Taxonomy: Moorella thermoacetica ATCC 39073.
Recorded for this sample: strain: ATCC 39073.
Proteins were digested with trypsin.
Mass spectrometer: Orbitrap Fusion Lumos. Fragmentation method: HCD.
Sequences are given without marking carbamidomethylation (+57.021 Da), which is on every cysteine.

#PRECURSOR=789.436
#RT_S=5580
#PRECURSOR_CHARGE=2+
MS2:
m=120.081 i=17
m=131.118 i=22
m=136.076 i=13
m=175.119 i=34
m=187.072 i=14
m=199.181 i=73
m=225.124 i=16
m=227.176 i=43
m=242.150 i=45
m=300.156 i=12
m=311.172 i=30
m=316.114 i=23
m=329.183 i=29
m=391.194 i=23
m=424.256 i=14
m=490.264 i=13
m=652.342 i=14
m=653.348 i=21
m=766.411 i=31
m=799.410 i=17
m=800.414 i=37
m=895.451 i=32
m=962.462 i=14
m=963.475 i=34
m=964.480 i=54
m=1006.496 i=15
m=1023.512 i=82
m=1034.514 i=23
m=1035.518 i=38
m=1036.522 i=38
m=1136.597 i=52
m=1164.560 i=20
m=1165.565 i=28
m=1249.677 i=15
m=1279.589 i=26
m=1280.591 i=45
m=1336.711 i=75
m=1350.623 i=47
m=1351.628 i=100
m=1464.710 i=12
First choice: LQSLIQEYLVSER - 0.90
Chemical formula: C70H116N18O23
Theoretical neutral mass: 1576.8461 Da
Matched intensity: 48%
Order not shown by the fragments: L1-Q2, Y8-L9, S11-E12
Fragment annotation: 175.119 (y1), 391.194 (y3), 490.264 (y4), 766.411 (y6), 895.451 (y7), 1023.512 (y8), 1136.597 (y9), 1249.677 (y10), 1336.711 (y11), 242.150 (b2), 329.183 (b3), 225.124 (b2-NH3), 311.172 (b3-H2O), 424.256 (b4-H2O), 199.181 (int LI-CO), 227.176 (int LI), 136.076 (imm(Y))